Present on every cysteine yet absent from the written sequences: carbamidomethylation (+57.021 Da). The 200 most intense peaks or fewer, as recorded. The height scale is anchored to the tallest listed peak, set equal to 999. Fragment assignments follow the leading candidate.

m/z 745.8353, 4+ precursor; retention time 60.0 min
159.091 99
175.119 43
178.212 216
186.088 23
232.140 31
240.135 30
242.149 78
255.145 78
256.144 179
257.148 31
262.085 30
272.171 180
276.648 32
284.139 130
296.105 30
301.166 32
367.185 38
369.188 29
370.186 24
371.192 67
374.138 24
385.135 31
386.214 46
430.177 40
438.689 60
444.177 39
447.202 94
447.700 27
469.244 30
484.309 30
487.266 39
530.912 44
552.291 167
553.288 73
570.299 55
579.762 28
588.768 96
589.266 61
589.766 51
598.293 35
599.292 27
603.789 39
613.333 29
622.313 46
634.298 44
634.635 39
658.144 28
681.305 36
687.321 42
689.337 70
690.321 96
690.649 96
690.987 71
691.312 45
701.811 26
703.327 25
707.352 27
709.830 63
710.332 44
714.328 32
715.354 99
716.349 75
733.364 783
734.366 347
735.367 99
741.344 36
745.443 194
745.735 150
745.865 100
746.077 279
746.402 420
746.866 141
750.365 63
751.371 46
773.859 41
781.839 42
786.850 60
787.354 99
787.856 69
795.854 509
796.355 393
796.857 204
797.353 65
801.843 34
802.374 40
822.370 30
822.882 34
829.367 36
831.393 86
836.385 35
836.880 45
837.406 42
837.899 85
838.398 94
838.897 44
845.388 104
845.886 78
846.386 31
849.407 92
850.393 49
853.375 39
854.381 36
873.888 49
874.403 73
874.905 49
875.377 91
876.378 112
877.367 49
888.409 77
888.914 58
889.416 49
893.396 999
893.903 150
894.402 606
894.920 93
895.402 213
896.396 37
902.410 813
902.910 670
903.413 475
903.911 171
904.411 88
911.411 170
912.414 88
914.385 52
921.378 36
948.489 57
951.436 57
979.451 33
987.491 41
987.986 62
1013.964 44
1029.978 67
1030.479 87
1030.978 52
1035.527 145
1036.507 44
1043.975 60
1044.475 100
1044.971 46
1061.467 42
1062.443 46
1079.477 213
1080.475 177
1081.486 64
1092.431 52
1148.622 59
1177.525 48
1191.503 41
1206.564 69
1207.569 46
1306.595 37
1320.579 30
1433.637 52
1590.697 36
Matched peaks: no ion series assigned
Peptide call: not identified
Neutral mass: 2979.312 Da

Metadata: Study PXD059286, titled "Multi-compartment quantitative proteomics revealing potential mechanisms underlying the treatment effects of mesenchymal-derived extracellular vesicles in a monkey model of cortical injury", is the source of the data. Organism: Macaca mulatta. Sample conditions: material: depleted plasma; health: cortical injury of primary motor cortex; time: 14 days after injury (before second infusion). Digestion was done with trypsin. The peptide ions were fragmented by HCD; the mass spectrometer was Orbitrap Fusion Lumos.